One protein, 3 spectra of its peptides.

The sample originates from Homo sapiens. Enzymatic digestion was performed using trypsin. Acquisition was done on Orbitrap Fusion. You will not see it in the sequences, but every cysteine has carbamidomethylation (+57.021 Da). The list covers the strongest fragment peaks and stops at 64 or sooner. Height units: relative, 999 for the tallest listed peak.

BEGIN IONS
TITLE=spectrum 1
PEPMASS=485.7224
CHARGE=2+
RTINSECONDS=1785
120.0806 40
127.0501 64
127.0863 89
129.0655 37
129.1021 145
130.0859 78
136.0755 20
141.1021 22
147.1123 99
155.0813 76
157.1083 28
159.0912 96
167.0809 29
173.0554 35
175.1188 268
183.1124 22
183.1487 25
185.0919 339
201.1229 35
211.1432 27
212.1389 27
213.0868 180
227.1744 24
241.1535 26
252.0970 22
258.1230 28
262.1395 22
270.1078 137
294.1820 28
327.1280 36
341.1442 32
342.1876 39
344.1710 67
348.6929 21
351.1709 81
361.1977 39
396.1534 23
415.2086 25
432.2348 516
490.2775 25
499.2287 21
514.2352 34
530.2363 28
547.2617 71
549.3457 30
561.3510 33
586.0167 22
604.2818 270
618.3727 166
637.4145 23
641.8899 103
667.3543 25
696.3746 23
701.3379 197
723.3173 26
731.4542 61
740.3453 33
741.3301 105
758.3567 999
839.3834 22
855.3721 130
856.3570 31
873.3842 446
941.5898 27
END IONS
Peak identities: y1+ +R (175.1188) | y2+ +W (361.1977) | y3+ +A (432.2348) | y4+ +D (547.2617) | y5+ +G (604.2818) | y6+ +P (701.3379) | y6++ (351.1709) | y7+ +G (758.3567) | y8+ +D (873.3842) | b2+ +PD (213.0868) | b3+ +G (270.1078) | y1-H2O+ (157.1083) | y2-NH3+ (344.1710) | y3-NH3+ (415.2086) | y4-NH3+ (530.2363) | y7-H2O+ (740.3453) | y7-NH3+ (741.3301) | y8-H2O+ (855.3721) | y8-NH3+ (856.3570) | b3-H2O+ (252.0970) | a2+ (185.0919) | GP-CO internal (127.0863) | GP internal (155.0813) | DG internal (173.0554) | AW internal (258.1230) | DGPG internal (327.1280) | PGDA internal (341.1442) | immonium W (159.0912)
Call: PDGPGDAWR - 0.99

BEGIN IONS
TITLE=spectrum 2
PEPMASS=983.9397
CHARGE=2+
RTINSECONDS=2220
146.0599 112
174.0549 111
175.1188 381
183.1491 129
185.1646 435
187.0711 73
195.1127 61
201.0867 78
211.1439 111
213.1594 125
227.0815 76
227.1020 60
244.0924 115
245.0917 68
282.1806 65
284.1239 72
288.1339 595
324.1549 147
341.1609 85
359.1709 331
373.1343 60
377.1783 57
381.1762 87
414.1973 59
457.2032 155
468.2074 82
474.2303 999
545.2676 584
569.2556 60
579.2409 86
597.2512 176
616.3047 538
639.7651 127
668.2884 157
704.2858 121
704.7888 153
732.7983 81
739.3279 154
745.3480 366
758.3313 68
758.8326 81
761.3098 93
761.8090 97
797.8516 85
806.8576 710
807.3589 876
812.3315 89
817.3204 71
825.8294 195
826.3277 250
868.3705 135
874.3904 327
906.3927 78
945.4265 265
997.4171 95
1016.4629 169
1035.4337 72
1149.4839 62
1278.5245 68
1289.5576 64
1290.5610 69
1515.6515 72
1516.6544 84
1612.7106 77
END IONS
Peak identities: y1+ +R (175.1188) | y3+ +SD (377.1783) | y4+ +P (474.2303) | y5+ +A (545.2676) | y6+ +A (616.3047) | y7+ +E (745.3480) | y8+ +E (874.3904) | y9+ +A (945.4265) | y10+ +A (1016.4629) | y13+ +GSE (1289.5576) | y15+ +PE (1515.6515) | y15++ (758.3313) | y16+ +P (1612.7106) | y16++ (806.8576) | y3-H2O+ (359.1709) | y4-NH3+ (457.2032) | y16-H2O++ (797.8516) | EG internal (187.0711) | PP internal (195.1127) | EA internal (201.0867) | PE internal (227.1020) | PEG internal (284.1239) | PPE internal (324.1549) | PPEG internal (381.1762) | PPEGS internal (468.2074) | PPEGSE internal (597.2512) | y15++ isotope (758.8326) | y16++ isotope (807.3589) | y13+ isotope (1290.5610) | y15+ isotope (1516.6544)
Call: PWAPPEGSEAAEEAAPSDR - 0.99

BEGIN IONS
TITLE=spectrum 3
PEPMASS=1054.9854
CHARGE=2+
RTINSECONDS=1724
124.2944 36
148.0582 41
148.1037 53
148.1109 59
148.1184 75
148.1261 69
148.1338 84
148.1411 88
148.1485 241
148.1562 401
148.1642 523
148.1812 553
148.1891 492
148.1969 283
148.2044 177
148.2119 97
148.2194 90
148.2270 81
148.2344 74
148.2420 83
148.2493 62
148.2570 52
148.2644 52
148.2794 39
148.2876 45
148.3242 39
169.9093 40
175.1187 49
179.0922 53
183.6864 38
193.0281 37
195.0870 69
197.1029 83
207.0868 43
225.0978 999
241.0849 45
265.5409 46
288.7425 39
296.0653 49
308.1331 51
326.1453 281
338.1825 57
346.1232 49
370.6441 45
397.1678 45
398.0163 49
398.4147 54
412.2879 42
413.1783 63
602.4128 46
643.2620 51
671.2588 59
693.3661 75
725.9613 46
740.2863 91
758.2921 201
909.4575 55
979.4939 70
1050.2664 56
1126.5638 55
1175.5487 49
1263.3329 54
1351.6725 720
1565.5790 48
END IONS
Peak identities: y1+ +R (175.1187) | y2+ +Y (338.1825) | y5+ +QQV (693.3661) | y8+ +ASQ (979.4939) | y9+ +F (1126.5638) | y11+ +PQ (1351.6725) | b2+ +SH (225.0978) | b3+ +T (326.1453) | b4+ +S (413.1783) | b6+ +TE (643.2620) | b7+ +D (758.2921) | b2-H2O+ (207.0868) | b3-H2O+ (308.1331) | b7-H2O+ (740.2863) | a2+ (197.1029) | TED internal (346.1232)
Call: SHTSTEDPQFASQQQVYR - 0.99

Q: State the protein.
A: Kinesin-like protein KIF1C (KIF1C, O43896).

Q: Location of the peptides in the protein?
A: SHTSTEDPQFASQQQVYR (58-75), PDGPGDAWR (789-797), PWAPPEGSEAAEEAAPSDR (889-907).

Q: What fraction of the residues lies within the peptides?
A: The peptides cover 46 of the 1103 residues, i.e. 4%.